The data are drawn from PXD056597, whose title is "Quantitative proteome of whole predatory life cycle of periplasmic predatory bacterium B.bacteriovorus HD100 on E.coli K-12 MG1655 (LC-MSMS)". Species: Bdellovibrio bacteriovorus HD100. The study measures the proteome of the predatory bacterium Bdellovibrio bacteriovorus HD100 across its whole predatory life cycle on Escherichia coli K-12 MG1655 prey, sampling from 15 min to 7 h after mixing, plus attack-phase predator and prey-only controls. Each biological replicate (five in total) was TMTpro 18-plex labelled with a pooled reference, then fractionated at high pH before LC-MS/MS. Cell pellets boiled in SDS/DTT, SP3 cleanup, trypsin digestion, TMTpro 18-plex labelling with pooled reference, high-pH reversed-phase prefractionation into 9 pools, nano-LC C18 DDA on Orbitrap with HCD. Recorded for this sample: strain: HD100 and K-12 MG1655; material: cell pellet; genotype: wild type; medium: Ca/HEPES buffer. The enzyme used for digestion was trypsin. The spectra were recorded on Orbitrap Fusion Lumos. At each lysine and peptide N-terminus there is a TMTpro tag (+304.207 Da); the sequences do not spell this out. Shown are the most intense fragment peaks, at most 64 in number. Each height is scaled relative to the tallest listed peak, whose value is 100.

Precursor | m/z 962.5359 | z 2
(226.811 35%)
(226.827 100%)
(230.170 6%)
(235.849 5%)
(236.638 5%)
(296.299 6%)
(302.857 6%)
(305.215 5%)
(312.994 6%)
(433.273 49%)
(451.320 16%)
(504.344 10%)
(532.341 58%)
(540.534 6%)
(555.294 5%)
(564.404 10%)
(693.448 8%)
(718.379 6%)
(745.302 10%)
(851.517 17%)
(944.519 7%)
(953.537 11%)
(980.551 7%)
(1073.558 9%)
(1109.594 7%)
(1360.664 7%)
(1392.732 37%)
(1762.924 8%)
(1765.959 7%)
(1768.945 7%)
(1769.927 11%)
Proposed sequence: QVPWEEGTEIK, firm
PTMs: only the fixed ones; Calculated mass: 1923.0599 Da; Error: -1.4 ppm; Explained intensity: 53%; Bonds covered: 8 of 10; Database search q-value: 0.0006; Neutral mass: 1923.057 Da; Order taken from the database: P3-W4, G7-T8
Annotated peaks: 532.34 b2; 433.27 b1; 1392.73 y9; 851.52 y5; 451.32 y1; 953.54 p-H2O 2+; 504.34 a2; 564.40 y2; 1073.56 b6; 693.45 y3; 1109.59 y7; 980.55 y6; 1360.66 b9; 944.52 b5; 305.22 intact tag